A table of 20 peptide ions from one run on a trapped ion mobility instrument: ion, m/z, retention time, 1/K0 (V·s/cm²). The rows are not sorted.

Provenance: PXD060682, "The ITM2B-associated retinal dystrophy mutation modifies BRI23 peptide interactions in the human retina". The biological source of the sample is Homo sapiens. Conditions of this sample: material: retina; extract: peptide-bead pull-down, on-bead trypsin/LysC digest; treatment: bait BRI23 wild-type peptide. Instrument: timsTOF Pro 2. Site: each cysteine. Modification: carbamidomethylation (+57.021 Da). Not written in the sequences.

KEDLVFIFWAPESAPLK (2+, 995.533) RT 42.2 min; 1/K0 = 1.190
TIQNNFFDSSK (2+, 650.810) RT 23.0 min; 1/K0 = 0.974
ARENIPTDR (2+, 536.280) RT 6.9 min; 1/K0 = 0.845
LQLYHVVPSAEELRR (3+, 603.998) RT 26.3 min; 1/K0 = 0.915
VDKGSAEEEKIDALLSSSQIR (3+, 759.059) RT 33.0 min; 1/K0 = 1.017
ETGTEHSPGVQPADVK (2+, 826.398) RT 9.3 min; 1/K0 = 1.054
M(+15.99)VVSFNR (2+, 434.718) RT 13.8 min; 1/K0 = 0.769
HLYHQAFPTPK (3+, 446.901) RT 12.8 min; 1/K0 = 0.848
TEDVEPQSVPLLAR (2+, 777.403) RT 29.4 min; 1/K0 = 1.055
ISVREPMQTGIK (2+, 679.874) RT 16.4 min; 1/K0 = 1.013
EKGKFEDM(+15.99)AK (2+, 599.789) RT 7.5 min; 1/K0 = 0.889
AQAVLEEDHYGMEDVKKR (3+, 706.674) RT 15.0 min; 1/K0 = 0.931
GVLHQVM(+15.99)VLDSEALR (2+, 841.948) RT 33.5 min; 1/K0 = 1.110
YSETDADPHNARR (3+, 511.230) RT 6.1 min; 1/K0 = 0.752
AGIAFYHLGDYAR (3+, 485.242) RT 30.8 min; 1/K0 = 0.804
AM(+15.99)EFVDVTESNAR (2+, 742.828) RT 26.0 min; 1/K0 = 1.015
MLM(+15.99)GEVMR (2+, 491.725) RT 23.7 min; 1/K0 = 0.823
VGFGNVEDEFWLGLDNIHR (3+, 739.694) RT 42.3 min; 1/K0 = 0.984
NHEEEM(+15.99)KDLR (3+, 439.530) RT 7.8 min; 1/K0 = 0.775
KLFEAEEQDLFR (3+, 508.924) RT 30.1 min; 1/K0 = 0.823